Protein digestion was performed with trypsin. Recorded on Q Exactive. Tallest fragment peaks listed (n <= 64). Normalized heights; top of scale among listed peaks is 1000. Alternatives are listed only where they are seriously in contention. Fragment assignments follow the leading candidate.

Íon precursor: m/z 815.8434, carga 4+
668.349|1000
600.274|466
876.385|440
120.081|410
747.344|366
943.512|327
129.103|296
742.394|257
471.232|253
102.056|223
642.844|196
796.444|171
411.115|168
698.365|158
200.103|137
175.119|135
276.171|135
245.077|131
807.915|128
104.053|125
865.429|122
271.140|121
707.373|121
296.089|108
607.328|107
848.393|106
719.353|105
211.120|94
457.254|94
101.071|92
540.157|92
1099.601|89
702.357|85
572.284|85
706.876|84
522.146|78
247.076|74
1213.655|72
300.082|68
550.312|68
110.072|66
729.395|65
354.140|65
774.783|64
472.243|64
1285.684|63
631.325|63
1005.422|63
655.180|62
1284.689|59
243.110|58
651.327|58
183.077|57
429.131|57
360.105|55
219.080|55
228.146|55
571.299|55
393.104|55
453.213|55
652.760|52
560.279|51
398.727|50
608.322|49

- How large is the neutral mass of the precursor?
  3259.344 Da, calculated as (m/z − 1.00728) × 4.

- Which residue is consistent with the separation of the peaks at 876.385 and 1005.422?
  The spacing of 129.037 matches glutamate (E), whose residue mass is 129.043.

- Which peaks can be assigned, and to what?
  175.12 y1 | 457.25 y4 | 571.30 y5 | 668.35 y6 | 796.44 y7 | 398.73 y7++ | 943.51 y8 | 1099.60 y10 | 550.31 y10++ | 1213.66 y11 | 607.33 y11++ | 1284.69 y12 | 642.84 y12++ | 706.88 y13++ | 742.39 y14++ | 807.92 y15++ | 865.43 y16++ | 228.15 b2 | 471.23 b4 | 600.27 b5 | 747.34 b6 | 876.39 b7 | 1005.42 b8 | 651.33 y6-NH3 | 698.37 y13-NH3++ | 211.12 b2-NH3 | 652.76 b11-H3PO4++ | 774.78 b13-H3PO4++ | 572.28 a5 | 719.35 a6 | 848.39 a7 | 200.10 int. AQ | 219.08 int. DM-CO | 243.11 int. ANG | 245.08 int. DE | 247.08 int. DM | 271.14 int. AQA | 276.17 int. FK | 360.11 int. DDE | 101.07 Q immonium | 102.06 E immonium | 104.05 M immonium | 120.08 F immonium | 707.37 y13++ isotope | 1285.68 y12 isotope

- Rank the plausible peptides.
    ARQDEFEES(ph)DDEDMAQANGVFKPNGPQR 99%

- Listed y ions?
  y1, y4, y5, y6, y7, y8, y10, y11, y12, y13, y14, y15 and y16.